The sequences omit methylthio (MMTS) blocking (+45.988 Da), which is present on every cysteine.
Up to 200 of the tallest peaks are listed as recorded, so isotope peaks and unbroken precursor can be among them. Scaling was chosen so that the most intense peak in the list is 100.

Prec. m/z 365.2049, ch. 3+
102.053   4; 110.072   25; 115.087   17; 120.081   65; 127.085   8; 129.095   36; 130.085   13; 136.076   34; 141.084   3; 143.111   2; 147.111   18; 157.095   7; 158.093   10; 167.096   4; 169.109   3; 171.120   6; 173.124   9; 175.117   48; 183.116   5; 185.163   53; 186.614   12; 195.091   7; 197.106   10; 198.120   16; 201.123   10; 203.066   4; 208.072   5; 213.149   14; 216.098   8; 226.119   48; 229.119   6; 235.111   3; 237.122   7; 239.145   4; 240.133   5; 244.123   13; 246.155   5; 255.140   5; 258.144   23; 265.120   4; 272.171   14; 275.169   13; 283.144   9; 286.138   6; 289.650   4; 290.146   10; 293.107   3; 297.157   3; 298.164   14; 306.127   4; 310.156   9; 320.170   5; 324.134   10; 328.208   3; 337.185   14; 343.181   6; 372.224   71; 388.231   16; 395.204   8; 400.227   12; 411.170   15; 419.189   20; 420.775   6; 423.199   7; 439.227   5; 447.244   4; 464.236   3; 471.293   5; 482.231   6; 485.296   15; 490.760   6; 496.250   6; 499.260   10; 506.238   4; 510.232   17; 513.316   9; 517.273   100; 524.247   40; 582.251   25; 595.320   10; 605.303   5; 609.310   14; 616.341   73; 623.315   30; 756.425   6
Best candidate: ISHGEVVPQK
Estimated confidence: very high, 99%
PTMs: none; Intensity explained: 26%; Backbone bonds with an ion: 9 of 9; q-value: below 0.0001; Neutral mass: 1092.593 Da
Fragment assignments: 110.072 [immonium H], 130.085 [y1-NH3], 147.111 [y1], 183.116 [b2-H2O], 186.614 [y3++], 201.123 [b2], 258.144 [y2-NH3], 275.169 [y2], 286.138 [internal GEV], 320.170 [b3-H2O], 372.224 [y3], 395.204 [b4], 423.199 [internal HGEV], 447.244 [y8++], 471.293 [y4], 490.760 [y9++], 496.250 [a5], 506.238 [b5-H2O], 524.247 [b5], 595.320 [a6], 605.303 [b6-H2O], 623.315 [b6], 756.425 [y7]

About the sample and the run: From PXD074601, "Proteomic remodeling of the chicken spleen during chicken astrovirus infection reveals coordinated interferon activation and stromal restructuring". The analysed material came from Gallus gallus. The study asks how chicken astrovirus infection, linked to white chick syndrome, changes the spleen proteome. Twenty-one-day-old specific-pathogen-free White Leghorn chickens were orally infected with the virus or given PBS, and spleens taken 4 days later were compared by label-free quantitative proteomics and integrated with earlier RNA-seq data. Experimental condition: strain: specific-pathogen-free White Leghorn; material: spleen; time: 4 days post-infection. Protein cleavage by trypsin. Instrument | Q Exactive.